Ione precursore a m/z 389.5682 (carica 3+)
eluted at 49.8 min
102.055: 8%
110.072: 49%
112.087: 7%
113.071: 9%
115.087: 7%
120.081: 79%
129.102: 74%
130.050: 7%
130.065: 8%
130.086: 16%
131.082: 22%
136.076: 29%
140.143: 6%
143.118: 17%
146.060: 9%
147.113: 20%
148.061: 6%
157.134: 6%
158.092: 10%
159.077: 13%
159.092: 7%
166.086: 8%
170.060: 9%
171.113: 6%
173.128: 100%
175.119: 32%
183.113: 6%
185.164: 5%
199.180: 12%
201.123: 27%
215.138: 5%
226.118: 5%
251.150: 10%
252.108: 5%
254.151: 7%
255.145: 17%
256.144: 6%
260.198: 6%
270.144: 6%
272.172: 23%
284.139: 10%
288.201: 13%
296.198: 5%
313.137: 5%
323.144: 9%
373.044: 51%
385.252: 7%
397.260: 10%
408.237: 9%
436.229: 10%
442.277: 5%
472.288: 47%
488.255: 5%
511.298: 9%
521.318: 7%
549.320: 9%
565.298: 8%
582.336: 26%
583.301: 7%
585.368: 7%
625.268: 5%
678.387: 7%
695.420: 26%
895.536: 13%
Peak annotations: 147.113 = y1 | 260.198 = y2 | 397.260 = y3 | 511.298 = y4 | 582.336 = y5 | 695.420 = y6 | 895.536 = y8 | 159.077 = b2 | 129.102 = y1-H2O | 130.086 = y1-NH3 | 678.387 = y6-NH3 | 254.151 = b3-H2O | 131.082 = a2 | 323.144 = internal ANH | 436.229 = internal LANH | 110.072 = H immonium
Best match: ASISLLANHLK
Match confidence: 99%
PTMs: none; Chemical formula: C52H91N15O15; Monoisotopic mass: 1165.6819 Da; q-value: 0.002; Measured neutral mass: 1165.683 Da; Order not fixed by the main ion series: A1-S2, S4-L5

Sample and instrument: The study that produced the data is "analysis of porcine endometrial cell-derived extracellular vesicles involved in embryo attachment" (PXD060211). Taxon: Sus scrofa domesticus. The protease used was trypsin. Instrument: Q Exactive.